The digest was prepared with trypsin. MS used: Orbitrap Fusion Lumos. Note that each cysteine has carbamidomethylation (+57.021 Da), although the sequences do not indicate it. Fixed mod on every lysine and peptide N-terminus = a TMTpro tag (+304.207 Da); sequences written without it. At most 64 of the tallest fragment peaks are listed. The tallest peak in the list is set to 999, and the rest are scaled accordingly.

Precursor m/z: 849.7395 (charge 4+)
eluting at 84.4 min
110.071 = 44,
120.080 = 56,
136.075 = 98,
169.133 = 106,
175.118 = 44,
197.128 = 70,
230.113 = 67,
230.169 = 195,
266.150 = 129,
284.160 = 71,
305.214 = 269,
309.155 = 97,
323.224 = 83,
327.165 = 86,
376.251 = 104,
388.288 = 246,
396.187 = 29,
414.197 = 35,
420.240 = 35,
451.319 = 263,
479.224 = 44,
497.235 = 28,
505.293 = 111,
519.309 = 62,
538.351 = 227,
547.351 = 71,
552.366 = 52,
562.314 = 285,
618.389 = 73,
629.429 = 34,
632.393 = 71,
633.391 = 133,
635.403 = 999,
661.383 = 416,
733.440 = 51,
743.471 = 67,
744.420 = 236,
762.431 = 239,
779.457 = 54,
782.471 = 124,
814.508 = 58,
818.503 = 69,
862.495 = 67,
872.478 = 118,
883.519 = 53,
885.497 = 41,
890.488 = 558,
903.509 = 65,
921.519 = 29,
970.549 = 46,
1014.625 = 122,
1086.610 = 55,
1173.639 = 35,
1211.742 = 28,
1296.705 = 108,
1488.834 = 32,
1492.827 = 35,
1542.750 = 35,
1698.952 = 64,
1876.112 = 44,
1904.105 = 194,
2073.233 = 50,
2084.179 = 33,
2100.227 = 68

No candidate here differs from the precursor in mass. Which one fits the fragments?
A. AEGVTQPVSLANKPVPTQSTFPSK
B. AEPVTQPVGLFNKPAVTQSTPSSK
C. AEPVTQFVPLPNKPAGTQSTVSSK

Select A (AEGVTQPVSLANKPVPTQSTFPSK). Matched fragment ions of the b and y series: 18 for A, 5 for B and 4 for C.

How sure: 99%
Fragment matches:
- 120.080: F immonium
- 169.133: internal PV-CO
- 197.128: internal PV
- 230.113: internal TQ
- 266.150: internal PVS-H2O
- 284.160: internal PVS
- 305.214: tag ion
- 309.155: internal TQP-H2O
- 327.165: internal TQP
- 376.251: b1
- 414.197: internal PTQS
- 451.319: y1
- 505.293: b2
- 538.351: y2
- 547.351: internal NK
- 562.314: b3
- 618.389: internal ANK
- 629.429: internal KPV
- 633.391: a4
- 635.403: y3
- 661.383: b4
- 743.471: internal NKPV
- 744.420: b5-H2O
- 762.431: b5
- 782.471: y4
- 862.495: a6
- 872.478: b6-H2O
- 883.519: y5
- 890.488: b6
- 970.549: y6
- 1086.610: b8
- 1173.639: b9
- 1296.705: y9
- 1492.827: y11
- 1876.112: a13
- 1904.105: b13
- 2100.227: b15